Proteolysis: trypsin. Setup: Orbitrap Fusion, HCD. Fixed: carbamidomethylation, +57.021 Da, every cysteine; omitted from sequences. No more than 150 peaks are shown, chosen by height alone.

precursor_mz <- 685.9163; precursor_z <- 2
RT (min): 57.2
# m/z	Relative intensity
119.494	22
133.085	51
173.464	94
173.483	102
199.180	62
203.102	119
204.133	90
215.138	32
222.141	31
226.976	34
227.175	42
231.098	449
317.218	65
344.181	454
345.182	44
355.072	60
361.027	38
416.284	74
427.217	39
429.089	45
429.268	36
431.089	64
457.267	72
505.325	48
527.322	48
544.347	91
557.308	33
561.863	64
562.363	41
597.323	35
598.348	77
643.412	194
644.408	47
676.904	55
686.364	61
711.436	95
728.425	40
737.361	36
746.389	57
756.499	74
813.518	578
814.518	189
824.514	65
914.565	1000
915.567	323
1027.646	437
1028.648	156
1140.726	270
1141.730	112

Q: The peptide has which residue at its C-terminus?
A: Lysine (K).

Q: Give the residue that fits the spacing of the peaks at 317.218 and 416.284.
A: The gap amounts to 99.066; the matching residue is valine (V) at residue mass 99.068.

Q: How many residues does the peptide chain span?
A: Its length is 13 residues.

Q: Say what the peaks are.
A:
m/z 199.18: int. LL-CO
m/z 203.10: a2
m/z 204.13: y2
m/z 215.14: int. LT
m/z 227.18: int. LL
m/z 231.10: b2
m/z 317.22: y3
m/z 344.18: b3
m/z 345.18: b3 iso1
m/z 416.28: y4
m/z 429.27: a4
m/z 457.27: b4
m/z 505.33: y10-H2O²⁺
m/z 527.32: y5-NH3
m/z 544.35: y5
m/z 561.86: y11-H2O²⁺
m/z 562.36: y11-H2O²⁺ iso1
m/z 597.32: b6-H2O
m/z 643.41: y6
m/z 676.90: p-H2O²⁺
m/z 728.43: b7
m/z 756.50: y7
m/z 813.52: y8
m/z 814.52: y8 iso1
m/z 914.57: y9
m/z 915.57: y9 iso1
m/z 1027.65: y10
m/z 1028.65: y10 iso1
m/z 1140.73: y11
m/z 1141.73: y11 iso1

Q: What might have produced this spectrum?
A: TELLTGIVQVIGK
Probability correct: 0.99

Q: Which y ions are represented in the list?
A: y2, y3, y4, y5, y6, y7, y8, y9, y10 and y11.

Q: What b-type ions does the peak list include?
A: b2, b3, b4 and b7.

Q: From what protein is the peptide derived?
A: Acetyl-CoA/biotin carboxylase (cut6, B6K3W9), residues 2261 to 2273.